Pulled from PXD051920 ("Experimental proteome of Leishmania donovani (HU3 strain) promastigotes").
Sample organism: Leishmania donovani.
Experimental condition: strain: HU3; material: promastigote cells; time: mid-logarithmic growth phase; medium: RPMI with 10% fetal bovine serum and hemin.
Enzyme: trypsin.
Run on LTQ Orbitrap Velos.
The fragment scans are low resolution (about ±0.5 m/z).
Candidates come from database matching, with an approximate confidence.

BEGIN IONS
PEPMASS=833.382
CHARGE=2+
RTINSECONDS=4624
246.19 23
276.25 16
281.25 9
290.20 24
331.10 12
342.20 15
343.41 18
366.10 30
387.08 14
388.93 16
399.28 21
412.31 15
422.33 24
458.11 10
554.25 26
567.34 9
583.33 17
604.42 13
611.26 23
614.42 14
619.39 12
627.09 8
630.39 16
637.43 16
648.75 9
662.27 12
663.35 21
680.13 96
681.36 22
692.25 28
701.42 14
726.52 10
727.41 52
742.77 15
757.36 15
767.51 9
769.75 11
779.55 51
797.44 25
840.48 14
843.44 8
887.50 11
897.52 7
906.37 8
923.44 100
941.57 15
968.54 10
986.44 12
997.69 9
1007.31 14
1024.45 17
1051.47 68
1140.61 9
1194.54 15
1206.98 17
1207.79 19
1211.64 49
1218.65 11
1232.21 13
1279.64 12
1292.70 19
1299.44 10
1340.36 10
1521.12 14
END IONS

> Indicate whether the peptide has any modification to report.
Yes, it carries carbamidomethylation on C5 and carbamidomethylation on C10.

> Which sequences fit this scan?
#1 VLLEC[Carbamidomethyl]QGSVC[Carbamidomethyl]DEEK	99%

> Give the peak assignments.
{"923.44": "y8", "680.13": "y5", "1051.47": "y9", "727.41": "y12²⁺", "779.55": "y6", "1211.64": "y10", "663.35": "y5-NH3", "276.25": "y2", "1194.54": "y10-NH3", "986.44": "b9", "887.50": "b8", "1340.36": "y11", "726.52": "b6-NH3", "968.54": "b9-H2O", "906.37": "y8-NH3"}

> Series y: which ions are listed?
y2, y5, y6, y8, y9, y10, y11 and y12.

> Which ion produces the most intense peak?
m/z 923.44 is y8: the last 8 residues (GSVCDEEK), charge 1+.